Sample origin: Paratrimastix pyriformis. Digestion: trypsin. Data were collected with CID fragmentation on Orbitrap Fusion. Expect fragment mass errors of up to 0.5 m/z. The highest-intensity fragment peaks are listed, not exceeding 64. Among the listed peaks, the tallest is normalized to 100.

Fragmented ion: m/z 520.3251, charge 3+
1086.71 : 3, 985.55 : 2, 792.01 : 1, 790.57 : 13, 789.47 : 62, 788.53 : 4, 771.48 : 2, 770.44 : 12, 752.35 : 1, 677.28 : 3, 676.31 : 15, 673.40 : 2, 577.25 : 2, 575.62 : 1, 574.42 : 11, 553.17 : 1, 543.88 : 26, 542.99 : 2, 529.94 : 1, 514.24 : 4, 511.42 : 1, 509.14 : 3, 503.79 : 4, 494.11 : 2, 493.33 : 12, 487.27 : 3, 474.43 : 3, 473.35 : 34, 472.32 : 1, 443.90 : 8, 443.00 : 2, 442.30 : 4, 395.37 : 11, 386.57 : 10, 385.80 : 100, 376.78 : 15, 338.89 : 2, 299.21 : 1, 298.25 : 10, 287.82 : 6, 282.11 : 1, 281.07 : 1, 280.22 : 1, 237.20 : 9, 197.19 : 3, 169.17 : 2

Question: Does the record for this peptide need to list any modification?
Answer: Yes, a TMT 6/10/11-plex tag on the N-terminus and a TMT 6/10/11-plex tag on K10.

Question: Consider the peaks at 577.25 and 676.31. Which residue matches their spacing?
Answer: The spacing comes out at 99.06. That corresponds to valine (V), residue mass 99.07.

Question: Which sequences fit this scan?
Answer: (tmt)-AEFVIPVTPK(tmt)
ID confidence: high, 99%

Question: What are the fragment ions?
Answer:
ion	m/z
y2	473.35
y2²⁺	237.20
y3	574.42
y3²⁺	287.82
y4	673.40
y5	770.44
y5²⁺	385.80
y6²⁺	442.30
b3	577.25
b4	676.31
b5	789.47
b5²⁺	395.37
b6²⁺	443.90
b7	985.55
b7²⁺	493.33
b8	1086.71
b8²⁺	543.88
y5-H2O²⁺	376.78
y2+i	474.43
b4+i	677.28
b5+i	790.57

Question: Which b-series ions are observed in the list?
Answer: b3, b4, b5, b6, b7 and b8.

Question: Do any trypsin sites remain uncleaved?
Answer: No missed sites.

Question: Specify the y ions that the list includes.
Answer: y2, y3, y4, y5 and y6.